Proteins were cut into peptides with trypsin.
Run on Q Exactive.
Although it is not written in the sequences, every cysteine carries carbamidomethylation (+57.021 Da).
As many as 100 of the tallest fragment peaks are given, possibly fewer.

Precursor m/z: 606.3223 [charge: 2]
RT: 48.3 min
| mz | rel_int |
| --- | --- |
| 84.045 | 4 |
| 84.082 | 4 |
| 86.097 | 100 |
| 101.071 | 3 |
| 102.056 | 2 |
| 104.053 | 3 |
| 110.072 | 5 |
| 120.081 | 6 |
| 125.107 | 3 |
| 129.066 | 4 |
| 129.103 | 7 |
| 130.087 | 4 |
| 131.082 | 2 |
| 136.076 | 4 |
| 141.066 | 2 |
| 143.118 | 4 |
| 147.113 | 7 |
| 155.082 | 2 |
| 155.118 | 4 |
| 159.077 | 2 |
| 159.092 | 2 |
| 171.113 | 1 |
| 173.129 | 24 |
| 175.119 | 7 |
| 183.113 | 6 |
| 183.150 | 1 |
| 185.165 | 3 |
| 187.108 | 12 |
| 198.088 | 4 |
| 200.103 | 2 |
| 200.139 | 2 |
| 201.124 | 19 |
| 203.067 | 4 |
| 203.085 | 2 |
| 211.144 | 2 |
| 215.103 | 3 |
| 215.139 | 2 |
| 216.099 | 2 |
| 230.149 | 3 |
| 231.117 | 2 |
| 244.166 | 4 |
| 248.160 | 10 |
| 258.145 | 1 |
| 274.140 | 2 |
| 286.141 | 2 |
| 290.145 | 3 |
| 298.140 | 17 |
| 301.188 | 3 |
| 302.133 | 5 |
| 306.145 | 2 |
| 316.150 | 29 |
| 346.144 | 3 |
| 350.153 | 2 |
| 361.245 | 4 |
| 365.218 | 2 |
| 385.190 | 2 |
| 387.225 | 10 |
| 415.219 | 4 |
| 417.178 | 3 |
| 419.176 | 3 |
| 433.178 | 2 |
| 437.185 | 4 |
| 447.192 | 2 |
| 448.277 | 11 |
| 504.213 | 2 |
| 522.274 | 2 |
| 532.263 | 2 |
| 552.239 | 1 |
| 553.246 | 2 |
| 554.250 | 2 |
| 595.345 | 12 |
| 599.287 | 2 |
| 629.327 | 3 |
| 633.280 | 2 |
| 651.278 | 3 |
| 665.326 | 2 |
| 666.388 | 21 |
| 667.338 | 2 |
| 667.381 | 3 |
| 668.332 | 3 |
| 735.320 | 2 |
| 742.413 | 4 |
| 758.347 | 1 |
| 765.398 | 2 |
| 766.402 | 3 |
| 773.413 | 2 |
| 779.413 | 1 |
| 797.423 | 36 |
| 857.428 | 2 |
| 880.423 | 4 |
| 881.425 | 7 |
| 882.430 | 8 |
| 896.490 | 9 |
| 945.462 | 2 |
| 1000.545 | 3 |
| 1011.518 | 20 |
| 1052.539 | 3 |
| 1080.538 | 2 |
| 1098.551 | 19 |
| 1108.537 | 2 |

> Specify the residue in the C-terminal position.
That is lysine (K).

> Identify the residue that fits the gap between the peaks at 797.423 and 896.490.
Gap 99.067: valine (V), residue mass 99.068.

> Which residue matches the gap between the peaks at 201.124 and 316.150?
It works out to 115.026, which fits aspartate (D) (residue mass 115.027).

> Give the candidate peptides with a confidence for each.
#1 LSDVMAFSITK [near certain]

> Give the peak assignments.
147.113 -> y1; 248.160 -> y2; 361.245 -> y3; 448.277 -> y4; 595.345 -> y5; 666.388 -> y6; 797.423 -> y7; 896.490 -> y8; 1011.518 -> y9; 1098.551 -> y10; 201.124 -> b2; 316.150 -> b3; 415.219 -> b4; 129.103 -> y1-H2O; 130.087 -> y1-NH3; 230.149 -> y2-H2O; 779.413 -> y7-H2O; 1080.538 -> y10-H2O; 183.113 -> b2-H2O; 298.140 -> b3-H2O; 599.287 -> b6-H2O; 173.129 -> a2; 387.225 -> a4; 187.108 -> internal-DV-CO; 203.067 -> internal-SD; 203.085 -> internal-MA; 215.103 -> internal-DV; 215.139 -> internal-IT; 231.117 -> internal-VM; 302.133 -> internal-SDV; 306.145 -> internal-AFS; 346.144 -> internal-DVM; 350.153 -> internal-MAF; 417.178 -> internal-DVMA; 433.178 -> internal-SDVM; 437.185 -> internal-MAFS; 84.082 -> immonium K-NH3; 86.097 -> immonium L/I; 104.053 -> immonium M; 120.081 -> immonium F; 667.381 -> y6 isotope